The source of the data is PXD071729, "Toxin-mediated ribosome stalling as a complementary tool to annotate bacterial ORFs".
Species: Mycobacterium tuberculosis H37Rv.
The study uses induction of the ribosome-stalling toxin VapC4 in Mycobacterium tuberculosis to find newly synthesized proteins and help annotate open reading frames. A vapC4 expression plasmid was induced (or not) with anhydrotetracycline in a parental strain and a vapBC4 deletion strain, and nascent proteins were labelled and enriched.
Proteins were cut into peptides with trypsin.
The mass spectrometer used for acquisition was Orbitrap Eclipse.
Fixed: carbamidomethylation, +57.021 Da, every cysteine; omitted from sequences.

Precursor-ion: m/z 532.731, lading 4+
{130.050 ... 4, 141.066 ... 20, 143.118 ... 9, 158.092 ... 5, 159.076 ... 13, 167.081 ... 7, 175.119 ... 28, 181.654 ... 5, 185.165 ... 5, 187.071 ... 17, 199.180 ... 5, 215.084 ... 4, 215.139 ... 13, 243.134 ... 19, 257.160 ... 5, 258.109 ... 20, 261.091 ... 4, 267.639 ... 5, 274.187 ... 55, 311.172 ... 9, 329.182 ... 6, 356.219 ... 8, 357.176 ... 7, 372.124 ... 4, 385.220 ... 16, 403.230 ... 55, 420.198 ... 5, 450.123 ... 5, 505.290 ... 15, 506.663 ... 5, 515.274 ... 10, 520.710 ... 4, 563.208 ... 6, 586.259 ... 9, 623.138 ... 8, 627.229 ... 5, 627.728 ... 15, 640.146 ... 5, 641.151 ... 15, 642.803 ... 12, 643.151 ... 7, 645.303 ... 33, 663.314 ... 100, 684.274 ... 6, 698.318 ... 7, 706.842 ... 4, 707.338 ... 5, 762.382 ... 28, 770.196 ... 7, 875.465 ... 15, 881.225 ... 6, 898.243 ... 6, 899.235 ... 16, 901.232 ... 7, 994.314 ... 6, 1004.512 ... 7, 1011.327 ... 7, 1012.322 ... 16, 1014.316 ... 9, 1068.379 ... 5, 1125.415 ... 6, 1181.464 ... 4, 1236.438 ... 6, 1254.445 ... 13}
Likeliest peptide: ADAVDDEELLELVEMEVR + an iron(III) ion in place of three protons (+52.911 Da) (site open), probability 90%
Source protein: Elongation factor Tu (tuf, P9WNN1)
Location: 140-157
Protein's organism: Mycobacterium tuberculosis
Assignments:
{130.050 ... 4 = unassigned, 141.066 ... 20 = unassigned, 143.118 ... 9 = unassigned, 158.092 ... 5 = y1-NH3, 159.076 ... 13 = a2, 167.081 ... 7 = unassigned, 175.119 ... 28 = y1, 181.654 ... 5 = unassigned, 185.165 ... 5 = unassigned, 187.071 ... 17 = b2, 199.180 ... 5 = unassigned, 215.084 ... 4 = unassigned, 215.139 ... 13 = internal EL-CO, 243.134 ... 19 = internal EL, 257.160 ... 5 = y2-NH3, 258.109 ... 20 = b3, 261.091 ... 4 = internal EM, 267.639 ... 5 = y4²⁺, 274.187 ... 55 = y2, 311.172 ... 9 = unassigned, 329.182 ... 6 = a4, 356.219 ... 8 = internal ELL, 357.176 ... 7 = b4, 372.124 ... 4 = unassigned, 385.220 ... 16 = y3-H2O, 403.230 ... 55 = y3, 420.198 ... 5 = unassigned, 450.123 ... 5 = unassigned, 505.290 ... 15 = unassigned, 506.663 ... 5 = unassigned, 515.274 ... 10 = unassigned, 520.710 ... 4 = unassigned, 563.208 ... 6 = unassigned, 586.259 ... 9 = unassigned, 623.138 ... 8 = unassigned, 627.229 ... 5 = unassigned, 627.728 ... 15 = unassigned, 640.146 ... 5 = b6, 641.151 ... 15 = unassigned, 642.803 ... 12 = unassigned, 643.151 ... 7 = unassigned, 645.303 ... 33 = y5-H2O, 663.314 ... 100 = y5, 684.274 ... 6 = unassigned, 698.318 ... 7 = unassigned, 706.842 ... 4 = unassigned, 707.338 ... 5 = unassigned, 762.382 ... 28 = y6, 770.196 ... 7 = unassigned, 875.465 ... 15 = y7, 881.225 ... 6 = unassigned, 898.243 ... 6 = unassigned, 899.235 ... 16 = unassigned, 901.232 ... 7 = unassigned, 994.314 ... 6 = unassigned, 1004.512 ... 7 = y8, 1011.327 ... 7 = unassigned, 1012.322 ... 16 = unassigned, 1014.316 ... 9 = unassigned, 1068.379 ... 5 = unassigned, 1125.415 ... 6 = unassigned, 1181.464 ... 4 = unassigned, 1236.438 ... 6 = unassigned, 1254.445 ... 13 = unassigned}